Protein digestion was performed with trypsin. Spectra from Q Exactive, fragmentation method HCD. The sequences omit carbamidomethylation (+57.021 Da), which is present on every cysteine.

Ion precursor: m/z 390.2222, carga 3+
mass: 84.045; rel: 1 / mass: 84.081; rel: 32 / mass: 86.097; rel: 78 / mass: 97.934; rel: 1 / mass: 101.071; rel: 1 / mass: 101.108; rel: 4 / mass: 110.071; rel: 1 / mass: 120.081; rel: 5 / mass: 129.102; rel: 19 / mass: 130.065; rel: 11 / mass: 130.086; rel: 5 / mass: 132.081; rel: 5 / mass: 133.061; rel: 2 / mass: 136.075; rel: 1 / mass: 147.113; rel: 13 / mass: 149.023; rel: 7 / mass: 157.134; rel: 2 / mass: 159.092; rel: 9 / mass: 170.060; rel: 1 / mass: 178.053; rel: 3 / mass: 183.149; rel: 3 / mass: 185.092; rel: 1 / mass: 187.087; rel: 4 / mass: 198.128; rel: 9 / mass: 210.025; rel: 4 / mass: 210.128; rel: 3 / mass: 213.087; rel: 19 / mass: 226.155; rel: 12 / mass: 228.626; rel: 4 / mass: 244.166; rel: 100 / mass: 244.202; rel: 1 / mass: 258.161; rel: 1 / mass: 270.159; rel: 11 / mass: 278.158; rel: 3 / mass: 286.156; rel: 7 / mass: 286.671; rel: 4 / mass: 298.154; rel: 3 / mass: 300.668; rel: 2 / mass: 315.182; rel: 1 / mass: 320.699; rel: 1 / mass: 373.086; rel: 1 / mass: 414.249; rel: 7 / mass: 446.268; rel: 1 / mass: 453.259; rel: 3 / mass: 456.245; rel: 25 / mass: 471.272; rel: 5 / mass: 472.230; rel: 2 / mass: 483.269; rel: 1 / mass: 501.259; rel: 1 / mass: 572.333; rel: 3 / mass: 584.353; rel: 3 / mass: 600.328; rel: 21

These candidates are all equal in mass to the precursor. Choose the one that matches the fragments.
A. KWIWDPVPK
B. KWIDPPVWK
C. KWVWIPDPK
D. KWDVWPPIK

It's C: KWVWIPDPK.

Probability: 0.99
What each peak is:
| m/z | ion |
|---|---|
| 147.113 | y1 |
| 244.166 | y2 |
| 456.245 | y4 |
| 228.626 | y4 2+ |
| 315.182 | b2 |
| 414.249 | b3 |
| 600.328 | b4 |
| 300.668 | b4 2+ |
| 129.102 | y1-H2O |
| 130.086 | y1-NH3 |
| 226.155 | y2-H2O |
| 298.154 | b2-NH3 |
| 101.108 | a1 |
| 572.333 | a4 |
| 185.092 | internal PD-CO |
| 213.087 | internal PD |
| 258.161 | internal WV-CO |
| 286.156 | internal WV |
| 472.230 | internal WVW |
| 84.081 | imm(K-NH3) |
| 86.097 | imm(L/I) |
| 159.092 | imm(W) |